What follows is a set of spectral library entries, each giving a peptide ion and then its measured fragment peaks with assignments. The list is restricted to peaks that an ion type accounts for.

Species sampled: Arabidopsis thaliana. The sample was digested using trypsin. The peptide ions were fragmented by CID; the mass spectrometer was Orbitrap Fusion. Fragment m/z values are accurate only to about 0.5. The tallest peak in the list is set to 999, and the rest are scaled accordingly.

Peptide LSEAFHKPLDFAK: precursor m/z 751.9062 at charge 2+
742.8 ; intensité 999 [precursor-H2O++] | 690.4 ; intensité 804 [y6+] |
818.5 ; intensité 539 [y7+] | 813.4 ; intensité 480 [b7+] |
678.9 ; intensité 398 [b12++] | 955.6 ; intensité 390 [y8+] |
685.3 ; intensité 302 [b6+] | 1138.7 ; intensité 274 [b10+] |
587.4 ; intensité 246 [y10++] | 365.3 ; intensité 217 [y3+] |
1102.6 ; intensité 195 [y9+] | 657.3 ; intensité 163 [a6+] |
956.7 ; intensité 158 [y8+ 13C]
Confidence: 0.99